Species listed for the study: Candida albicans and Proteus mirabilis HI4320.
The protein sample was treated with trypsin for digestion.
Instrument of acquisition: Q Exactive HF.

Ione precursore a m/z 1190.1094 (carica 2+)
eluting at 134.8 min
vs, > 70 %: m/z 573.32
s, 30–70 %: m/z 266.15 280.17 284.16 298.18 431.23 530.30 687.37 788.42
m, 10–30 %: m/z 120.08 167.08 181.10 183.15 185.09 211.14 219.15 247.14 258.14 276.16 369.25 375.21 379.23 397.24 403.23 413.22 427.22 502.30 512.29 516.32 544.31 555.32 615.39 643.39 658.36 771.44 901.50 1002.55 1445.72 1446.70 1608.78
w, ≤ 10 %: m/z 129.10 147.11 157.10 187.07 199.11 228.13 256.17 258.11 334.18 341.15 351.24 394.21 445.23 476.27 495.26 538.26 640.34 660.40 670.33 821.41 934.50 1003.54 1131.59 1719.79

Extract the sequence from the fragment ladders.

Given a precursor m/z of 1190.1094 and a charge of 2+, the neutral mass equals 2378.204 Da.

Take water plus a proton (19.018) as the start and read the y series from the C-terminus:
y1 147.11: +128.09 = K
y2 276.16: +129.05 = E
y4 476.27: +200.11 = maybe L/I + S, or T + V; order not shown
y5 573.32: +97.05 = P
y6 687.37: +114.05 = N
y7 788.42: +101.05 = T
y8 901.50: +113.08 = L/I
y9 1002.55: +101.05 = T
y10 1131.59: +129.04 = E
y(n) 1445.72: +314.13 = maybe Q + W; order not shown
y(n) 1608.78: +163.06 = Y
Last y ion to MH+: 770.43 = a gap, not read here

Stepping through the b ions from the N-terminus, beginning from a proton (1.007):
b2 211.14: +210.13 = maybe L/I + P; order not shown
b3 298.18: +87.04 = S
b4 397.24: +99.06 = V
b5 544.31: +147.07 = F
b6 643.39: +99.08 = V
b7 771.44: +128.05 = Q
b8 934.50: +163.06 = Y

These singly charged ions give only part of the sequence: (210.13 Da)SVFVQY(314.13 Da)ETLTNP(200.11 Da)EK. L stands for leucine or isoleucine, which have the same mass.

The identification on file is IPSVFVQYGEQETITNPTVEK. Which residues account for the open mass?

IP weighs 210.137, for the gap of 210.13.
GEQ weighs 314.123, for the gap of 314.13.
TV weighs 200.116, for the gap of 200.11.
Whole peptide: calculated 2378.201 Da, measured 2378.204.

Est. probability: 99%
Annotation: y1 at 147.11; y2 at 276.16; y4 at 476.27; y5 at 573.32; y6 at 687.37; y7 at 788.42; y8 at 901.50; y9 at 1002.55; y10 at 1131.59; y13 at 1445.72; y14 at 1608.78; b2 at 211.14; b3 at 298.18; b4 at 397.24; b5 at 544.31; b6 at 643.39; b7 at 771.44; b8 at 934.50; y1-H2O at 129.10; y2-H2O at 258.14; y5-H2O at 555.32; y6-NH3 at 670.33; y15-NH3 at 1719.79; b3-H2O at 280.17; b4-H2O at 379.23; a2 at 183.15; a4 at 369.25; a5 at 516.32; a6 at 615.39; internal-PS-CO at 157.10; internal-PS-H2O at 167.08; internal-PT-H2O at 181.10; internal-PS at 185.09; internal-GE at 187.07; internal-PT at 199.11; internal-VF-CO at 219.15; internal-VQ at 228.13; internal-VF at 247.14; internal-EQ at 258.11; internal-PSV-H2O at 266.15; internal-PSV at 284.16; internal-SVF at 334.18; internal-PTVE at 427.22; internal-PSVF at 431.23; internal-ETIT at 445.23; internal-PSVFV at 530.30; internal-PSVFVQ at 658.36; imm. F at 120.08